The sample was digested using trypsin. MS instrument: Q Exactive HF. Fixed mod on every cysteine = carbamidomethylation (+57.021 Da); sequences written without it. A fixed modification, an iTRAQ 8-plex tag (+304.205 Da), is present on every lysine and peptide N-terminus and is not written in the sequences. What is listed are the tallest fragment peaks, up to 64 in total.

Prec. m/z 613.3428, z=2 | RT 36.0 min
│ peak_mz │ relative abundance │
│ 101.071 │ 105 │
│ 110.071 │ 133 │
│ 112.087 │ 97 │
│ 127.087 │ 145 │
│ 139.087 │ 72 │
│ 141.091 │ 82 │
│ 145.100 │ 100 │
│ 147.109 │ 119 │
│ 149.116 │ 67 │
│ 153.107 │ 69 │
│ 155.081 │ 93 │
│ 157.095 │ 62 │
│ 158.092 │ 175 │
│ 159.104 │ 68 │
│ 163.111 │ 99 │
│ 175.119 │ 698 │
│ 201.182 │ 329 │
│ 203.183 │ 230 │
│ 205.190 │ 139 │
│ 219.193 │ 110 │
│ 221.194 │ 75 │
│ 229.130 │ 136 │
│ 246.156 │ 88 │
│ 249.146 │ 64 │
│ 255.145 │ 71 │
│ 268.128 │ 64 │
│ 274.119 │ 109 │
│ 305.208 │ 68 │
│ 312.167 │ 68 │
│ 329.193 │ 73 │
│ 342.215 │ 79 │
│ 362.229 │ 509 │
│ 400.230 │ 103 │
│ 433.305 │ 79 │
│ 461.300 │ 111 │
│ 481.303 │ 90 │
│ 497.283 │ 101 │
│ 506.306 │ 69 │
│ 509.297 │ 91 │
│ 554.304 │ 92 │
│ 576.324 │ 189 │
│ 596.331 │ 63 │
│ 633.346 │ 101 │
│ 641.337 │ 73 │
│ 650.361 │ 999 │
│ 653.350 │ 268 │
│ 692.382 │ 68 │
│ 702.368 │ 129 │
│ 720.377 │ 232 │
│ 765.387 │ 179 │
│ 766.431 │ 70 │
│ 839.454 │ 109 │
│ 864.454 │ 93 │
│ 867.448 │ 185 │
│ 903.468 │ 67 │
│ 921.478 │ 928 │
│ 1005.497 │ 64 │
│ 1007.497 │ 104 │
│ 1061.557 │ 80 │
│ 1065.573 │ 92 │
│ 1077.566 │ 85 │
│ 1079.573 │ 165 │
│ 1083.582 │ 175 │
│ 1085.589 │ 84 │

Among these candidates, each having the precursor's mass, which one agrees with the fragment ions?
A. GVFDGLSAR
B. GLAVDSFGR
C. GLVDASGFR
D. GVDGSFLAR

D fits best. Matched b and y ions: 6 for A, 3 for B, 3 for C and 12 for D.

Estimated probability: 99%
Interpreted peaks: 175.119 = y1+; 246.156 = y2+; 506.306 = y4+; 650.361 = y6+; 765.387 = y7+; 864.454 = y8+; 362.229 = b1+; 461.300 = b2+; 576.324 = b3+; 633.346 = b4+; 720.377 = b5+; 867.448 = b6+; 158.092 = y1-NH3+; 229.130 = y2-NH3+; 342.215 = y3-NH3+; 702.368 = b5-H2O+; 433.305 = a2+; 692.382 = a5+; 839.454 = a6+; 112.087 = Imm-R-NH3